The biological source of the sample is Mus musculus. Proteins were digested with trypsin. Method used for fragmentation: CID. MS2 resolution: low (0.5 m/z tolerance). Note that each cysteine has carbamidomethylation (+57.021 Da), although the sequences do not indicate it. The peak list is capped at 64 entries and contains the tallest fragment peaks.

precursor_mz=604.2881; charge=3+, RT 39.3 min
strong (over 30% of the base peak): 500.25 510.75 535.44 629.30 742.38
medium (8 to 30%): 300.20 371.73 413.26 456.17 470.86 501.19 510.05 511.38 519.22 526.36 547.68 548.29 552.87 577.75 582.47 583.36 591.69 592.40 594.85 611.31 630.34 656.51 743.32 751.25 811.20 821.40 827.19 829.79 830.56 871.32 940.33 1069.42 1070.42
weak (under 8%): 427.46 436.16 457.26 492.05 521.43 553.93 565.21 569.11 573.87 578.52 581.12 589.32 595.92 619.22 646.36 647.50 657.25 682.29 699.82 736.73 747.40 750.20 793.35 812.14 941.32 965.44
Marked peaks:
- y2, 300.20
- y3, 413.26
- y4, 500.25
- y5, 629.30
- y6, 742.38
- y6(2+), 371.73
- y7, 871.32
- y7(2+), 436.16
- y9(2+), 565.21
- y14(2+), 827.19
- b6, 581.12
- b7, 682.29
- b8, 811.20
- b9, 940.33
- b9(2+), 470.86
- b10, 1069.42
- b10(2+), 535.44
- b11(2+), 591.69
- b13(2+), 699.82
- b15(2+), 829.79
- y5-H2O, 611.31
- b8-H2O, 793.35
- b10-H2O(2+), 526.36
- b14-H2O(2+), 747.40
- b12(2+) or y11-H2O(2+), 656.51
- y4 isotope, 501.19
- y5 isotope, 630.34
- y6 isotope, 743.32
- b8 isotope, 812.14
- b9 isotope, 941.32
- b10 isotope, 1070.42
Peptide candidates:
- ASGEHVTEEEIESLM(ox)K(+6) (confidence 0.99)
Formula: C68[13C]6H121N19O31S; Calculated mass: 1809.8398 Da; Precursor error: +1.5 ppm; Explained intensity: 60%; Bonds covered: 11 of 15; Precursor neutral mass: 1809.842 Da